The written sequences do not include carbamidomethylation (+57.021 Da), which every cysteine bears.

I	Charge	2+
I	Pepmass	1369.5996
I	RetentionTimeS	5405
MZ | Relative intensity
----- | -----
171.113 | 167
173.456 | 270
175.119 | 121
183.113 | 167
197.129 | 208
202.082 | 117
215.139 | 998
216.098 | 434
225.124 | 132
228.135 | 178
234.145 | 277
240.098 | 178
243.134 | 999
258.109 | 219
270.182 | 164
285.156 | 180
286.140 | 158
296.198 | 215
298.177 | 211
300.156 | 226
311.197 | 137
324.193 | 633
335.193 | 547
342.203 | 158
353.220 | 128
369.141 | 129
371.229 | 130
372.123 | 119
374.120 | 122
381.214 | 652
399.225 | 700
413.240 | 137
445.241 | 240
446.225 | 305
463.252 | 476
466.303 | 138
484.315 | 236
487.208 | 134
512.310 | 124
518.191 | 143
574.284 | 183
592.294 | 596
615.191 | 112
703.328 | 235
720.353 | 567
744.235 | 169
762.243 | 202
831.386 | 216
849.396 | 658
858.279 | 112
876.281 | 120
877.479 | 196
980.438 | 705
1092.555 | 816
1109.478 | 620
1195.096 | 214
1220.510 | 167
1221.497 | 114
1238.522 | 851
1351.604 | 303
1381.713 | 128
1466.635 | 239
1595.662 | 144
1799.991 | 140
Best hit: ELVGINTGDDEEDIEEMEQEQTSK
Confidence: 0.99
PTMs: none
Calculated mass: 2737.1760 Da
Error: +3.2 ppm
Explained intensity: 74%
Backbone bonds with an ion: 15 of 23
Protein match: Cell division protein SepF (HMPREF0397_0207, D5RAH2)
Position in protein: 9-32
Neutral mass: 2737.185 Da
Order not fixed by the main ion series: E1-L2, N6-E12, S23-K24
Annotated peaks: 234.15: y2, 335.19: y3, 463.25: y4, 592.29: y5, 720.35: y6, 849.40: y7, 980.44: y8, 1109.48: y9, 1238.52: y10, 1351.60: y11, 1466.64: y12, 243.13: b2, 342.20: b3, 399.23: b4, 512.31: b5, 445.24: y4-H2O, 446.23: y4-NH3, 574.28: y5-H2O, 703.33: y6-NH3, 831.39: y7-H2O, 1220.51: y10-H2O, 1221.50: y10-NH3, 225.12: b2-H2O, 324.19: b3-H2O, 381.21: b4-H2O, 215.14: a2, 371.23: a4, 484.32: a5, 171.11: internal-GI, 216.10: internal-NT, 228.14: internal-IN, 240.10: internal-EQ-H2O, 258.11: internal-EQ, 270.18: internal-LVG, 285.16: internal-GIN, 374.12: internal-DEE, 518.19: internal-EMEQ

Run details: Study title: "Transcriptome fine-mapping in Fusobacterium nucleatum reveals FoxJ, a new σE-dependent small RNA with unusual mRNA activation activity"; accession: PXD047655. In terms of species, the sample is from Fusobacterium nucleatum subsp. nucleatum ATCC 23726. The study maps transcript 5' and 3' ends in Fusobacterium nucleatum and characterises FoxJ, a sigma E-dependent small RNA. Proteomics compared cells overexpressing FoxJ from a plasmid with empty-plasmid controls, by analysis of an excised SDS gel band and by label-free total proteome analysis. The sample: strain: ATCC 23726; material: cells; genome: NZ_CP028109.1. Digestion enzyme: trypsin. Fragment spectra were generated by HCD and measured on Orbitrap Fusion.